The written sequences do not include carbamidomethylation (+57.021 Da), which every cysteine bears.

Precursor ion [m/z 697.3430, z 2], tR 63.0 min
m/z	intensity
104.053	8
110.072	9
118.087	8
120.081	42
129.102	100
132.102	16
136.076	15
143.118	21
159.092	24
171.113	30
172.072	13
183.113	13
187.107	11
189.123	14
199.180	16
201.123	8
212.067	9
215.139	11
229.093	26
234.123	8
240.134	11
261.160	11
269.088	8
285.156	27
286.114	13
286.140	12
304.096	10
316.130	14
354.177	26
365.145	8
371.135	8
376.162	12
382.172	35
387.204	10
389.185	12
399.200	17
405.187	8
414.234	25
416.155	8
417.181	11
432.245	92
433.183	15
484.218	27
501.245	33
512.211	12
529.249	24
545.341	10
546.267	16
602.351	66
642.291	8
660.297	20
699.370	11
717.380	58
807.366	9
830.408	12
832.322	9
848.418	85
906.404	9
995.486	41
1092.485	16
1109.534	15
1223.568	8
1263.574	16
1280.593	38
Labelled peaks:
y(1) +I 132.102
y(2) +G 189.123
y(4) +KD 432.245
y(6) +GL 602.351
y(7) +D 717.380
y(8) +M 848.418
y(9) +F 995.486
y(10) +N 1109.534
y(11) +N 1223.568
y(12) +G 1280.593
b(2) +IG 171.113
b(3) +N 285.156
b(4) +N 399.200
b(5) +F 546.267
y(3)-H2O 286.140
y(4)-H2O 414.234
y(7)-H2O 699.370
y(8)-H2O 830.408
y(12)-NH3 1263.574
b(4)-NH3 382.172
b(8)-NH3 832.322
a(2) 143.118
GN internal 172.072
NN internal 229.093
GNN internal 286.114
MDG internal 304.096
NNF internal 376.162
MDGL internal 417.181
GNNF internal 433.183
imm M 104.053
imm F 120.081
Peptide candidates:
1. IGNNFMDGLKDGI | 99%
Mods: none
Mass error: +0.5 ppm
Bonds covered: 10 of 12
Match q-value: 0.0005
Residues whose order the peaks leave open: G8-L9, K10-D11

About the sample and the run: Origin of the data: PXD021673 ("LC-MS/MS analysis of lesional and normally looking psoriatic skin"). Taxon: Homo sapiens. Recorded for this sample: material: healthy skin; clinical group: healthy volunteer. Proteins were subjected to digestion with trypsin. The measurements used Q Exactive as the mass spectrometer and HCD for fragmentation.